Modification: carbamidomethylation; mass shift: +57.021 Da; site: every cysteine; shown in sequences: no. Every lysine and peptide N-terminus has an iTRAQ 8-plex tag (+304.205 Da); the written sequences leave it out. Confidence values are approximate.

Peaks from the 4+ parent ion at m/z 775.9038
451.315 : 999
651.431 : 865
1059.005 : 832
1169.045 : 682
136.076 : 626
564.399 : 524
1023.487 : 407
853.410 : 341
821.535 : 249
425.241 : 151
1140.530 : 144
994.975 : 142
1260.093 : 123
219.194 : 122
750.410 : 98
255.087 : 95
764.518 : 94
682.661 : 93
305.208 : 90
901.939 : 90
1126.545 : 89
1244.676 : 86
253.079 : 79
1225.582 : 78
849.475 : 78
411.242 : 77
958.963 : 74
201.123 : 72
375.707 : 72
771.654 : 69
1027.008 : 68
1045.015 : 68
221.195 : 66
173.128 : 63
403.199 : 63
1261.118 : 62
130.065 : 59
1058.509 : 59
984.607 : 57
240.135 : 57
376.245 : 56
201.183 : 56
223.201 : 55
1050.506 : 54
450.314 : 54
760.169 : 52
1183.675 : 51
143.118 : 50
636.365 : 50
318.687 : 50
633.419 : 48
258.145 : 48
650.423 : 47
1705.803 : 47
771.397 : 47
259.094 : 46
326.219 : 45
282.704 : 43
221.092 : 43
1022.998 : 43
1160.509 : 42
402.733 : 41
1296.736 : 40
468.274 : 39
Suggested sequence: ALM[+15.9949]NVFENEAHEPWGAYGLSLK
Certainty: 0.99
Elemental formula: C127[13C]14H214N34[15N]2O40S | Theoretical neutral mass: 3099.5949 Da | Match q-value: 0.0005 | Source protein: Semialdehyde dehydrogenase NAD-binding domain-containing protein (PHATR_36913, B5Y408) | Location: 192-213 | Taxon: Phaeodactylum tricornutum | Measured neutral mass: 3099.586 Da | Residues whose order the peaks leave open: L2-M3, F6-E12
Peak labels: 451.32 -> y1 | 564.40 -> y2 | 282.70 -> y2++ | 651.43 -> y3 | 326.22 -> y3++ | 764.52 -> y4 | 821.54 -> y5 | 984.61 -> y6 | 376.25 -> b1 | 636.37 -> b3 | 750.41 -> b4 | 849.48 -> b5 | 1705.80 -> b12 | 853.41 -> b12++ | 901.94 -> b13++ | 994.98 -> b14++ | 1023.49 -> b15++ | 1059.01 -> b16++ | 1140.53 -> b17++ | 1169.05 -> b18++ | 1225.58 -> b19++ | 633.42 -> y3-H2O | 1260.09 -> b20-H2O++ | 771.40 -> parent-H2O++++ | 771.65 -> parent-NH3++++ | 173.13 -> int. LS-CO | 201.12 -> int. LS | 221.09 -> int. YG | 240.14 -> int. GLS-H2O | 258.15 -> int. GLS | 136.08 -> imm(Y)

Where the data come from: This sample is of Phaeodactylum tricornutum origin. Recorded for this sample: material: cells. Proteins were subjected to digestion with trypsin. The instrument used was LTQ Orbitrap Velos.